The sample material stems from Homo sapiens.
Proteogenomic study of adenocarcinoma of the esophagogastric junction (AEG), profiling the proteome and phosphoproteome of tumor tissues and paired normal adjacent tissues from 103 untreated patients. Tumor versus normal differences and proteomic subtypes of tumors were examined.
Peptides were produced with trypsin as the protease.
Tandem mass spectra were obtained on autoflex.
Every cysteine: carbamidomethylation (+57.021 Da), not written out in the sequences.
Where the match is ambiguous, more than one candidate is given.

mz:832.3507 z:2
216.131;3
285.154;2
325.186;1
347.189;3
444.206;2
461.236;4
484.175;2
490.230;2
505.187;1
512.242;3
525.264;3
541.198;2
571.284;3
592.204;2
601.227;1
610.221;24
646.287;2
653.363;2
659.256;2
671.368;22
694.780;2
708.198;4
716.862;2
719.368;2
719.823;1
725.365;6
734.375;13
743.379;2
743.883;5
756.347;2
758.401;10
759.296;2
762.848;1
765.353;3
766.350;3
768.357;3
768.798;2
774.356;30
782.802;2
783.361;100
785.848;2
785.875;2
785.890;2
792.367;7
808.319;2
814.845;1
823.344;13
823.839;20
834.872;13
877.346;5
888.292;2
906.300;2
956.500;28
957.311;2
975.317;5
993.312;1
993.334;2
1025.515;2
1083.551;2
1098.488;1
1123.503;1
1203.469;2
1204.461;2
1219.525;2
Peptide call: KSS(ph)TGS(ph)PTSPLNAEK
Est. probability: 70%
Competing matches: KS(ph)STGS(ph)PTSPLNAEK, probability 20%; KSST(ph)GS(ph)PTSPLNAEK, probability 10%
The site of the modification is ambiguous.
Neutral mass: 1662.687 Da
Fragment matches, assuming the first: 347.189 is y3, 461.236 is y4, 671.368 is y6, 758.401 is y7, 956.500 is y9, 1123.503 is y10, 216.131 is b2, 484.175 is b4, 541.198 is b5, 708.198 is b6, 906.300 is b8, 993.334 is b9, 1203.469 is b11, 659.256 is b12++, 694.780 is b13++, 759.296 is b14++, 444.206 is y4-NH3, 653.363 is y6-H2O, 1025.515 is y10-H3PO4, 285.154 is b3-H3PO4, 610.221 is b6-H3PO4, 808.319 is b8-H3PO4, 888.292 is b8-H2O, 975.317 is b9-H2O, 1219.525 is b12-H3PO4, 783.361 is parent-H3PO4++, 823.344 is parent-H2O++, 823.839 is parent-NH3++, 325.186 is int. PLN, 525.264 is int. PLNAE